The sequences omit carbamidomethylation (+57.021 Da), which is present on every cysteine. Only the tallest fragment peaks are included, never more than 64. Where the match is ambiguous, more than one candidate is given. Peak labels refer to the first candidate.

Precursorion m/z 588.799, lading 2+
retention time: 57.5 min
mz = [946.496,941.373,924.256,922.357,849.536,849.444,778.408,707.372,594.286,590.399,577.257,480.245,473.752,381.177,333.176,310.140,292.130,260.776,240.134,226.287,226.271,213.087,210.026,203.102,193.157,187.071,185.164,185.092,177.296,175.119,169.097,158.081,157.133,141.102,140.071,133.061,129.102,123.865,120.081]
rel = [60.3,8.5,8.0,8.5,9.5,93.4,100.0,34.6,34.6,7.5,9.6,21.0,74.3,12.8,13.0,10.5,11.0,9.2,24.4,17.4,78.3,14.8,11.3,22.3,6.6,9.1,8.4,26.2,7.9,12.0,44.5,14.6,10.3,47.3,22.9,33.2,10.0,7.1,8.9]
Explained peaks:
333.176	y3 +GEK
480.245	y4 +F
594.286	y5 +N
707.372	y6 +I
778.408	y7 +A
849.444	y8 +A
946.496	y9 +P
473.752	y9++
129.102	y1-H2O
577.257	y5-NH3
213.087	b2-H2O
310.140	b3-H2O
381.177	b4-H2O
203.102	a2
141.102	PA-CO internal
169.097	PA internal
187.071	GE internal
240.134	PAA internal
120.081	imm. F
Leading candidate: ETPAAINFGEK (confidence 0.99)
Matched intensity: 67%; Backbone bonds with an ion: 7 of 10; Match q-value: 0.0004; Protein match: Uncharacterized protein (CHLRE_16g677000v5, A0A2K3CVB0); Position in protein: 8-18; Observed mass: 1175.583 Da; Order not fixed by the main ion series: E1-T2, G9-K11

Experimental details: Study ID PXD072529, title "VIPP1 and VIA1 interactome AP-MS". The study's record names Synechocystis sp. PCC 6803 and Chlamydomonas reinhardtii. Experimental condition: extract: co-immunoprecipitation eluate, in-gel trypsin digest. The proteins underwent trypsin digestion. These are HCD spectra.